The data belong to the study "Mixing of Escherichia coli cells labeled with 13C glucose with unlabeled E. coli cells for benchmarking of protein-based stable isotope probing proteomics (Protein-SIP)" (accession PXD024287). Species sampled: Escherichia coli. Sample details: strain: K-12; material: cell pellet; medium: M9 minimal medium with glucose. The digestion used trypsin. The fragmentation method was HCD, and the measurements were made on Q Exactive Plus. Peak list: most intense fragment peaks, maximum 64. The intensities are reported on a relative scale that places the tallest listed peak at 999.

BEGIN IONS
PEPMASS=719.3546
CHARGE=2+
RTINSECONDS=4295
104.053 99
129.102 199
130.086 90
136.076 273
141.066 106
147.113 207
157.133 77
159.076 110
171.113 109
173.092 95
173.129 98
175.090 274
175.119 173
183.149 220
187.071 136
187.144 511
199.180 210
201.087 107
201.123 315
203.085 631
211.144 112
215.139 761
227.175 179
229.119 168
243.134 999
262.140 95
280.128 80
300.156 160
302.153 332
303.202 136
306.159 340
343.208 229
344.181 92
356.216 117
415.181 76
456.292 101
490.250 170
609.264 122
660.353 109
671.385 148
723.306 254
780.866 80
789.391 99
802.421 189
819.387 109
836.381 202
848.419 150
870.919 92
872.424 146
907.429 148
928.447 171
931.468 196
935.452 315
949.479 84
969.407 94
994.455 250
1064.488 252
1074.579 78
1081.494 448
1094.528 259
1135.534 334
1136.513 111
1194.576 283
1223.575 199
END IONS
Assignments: 175.12 (y1); 343.21 (y3); 456.29 (y4); 671.39 (y6); 802.42 (y7); 931.47 (y8); 1094.53 (y9); 1223.58 (y10); 215.14 (b2); 344.18 (b3); 187.14 (a2); 104.05 (imm M); 136.08 (imm Y)
Putative peptide: TLEYEMSQLPAR
Probability: 99%
Other contenders: -
Modifications: none
Formula: C62H100N16O21S
Monoisotopic mass: 1436.6970 Da
Matched intensity: 25%
Bond coverage: 8 of 11
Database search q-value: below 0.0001
Species: Escherichia coli
Observed mass: 1436.695 Da
Stretches of unproven order: T1-L2, S7-Q8, P10-A11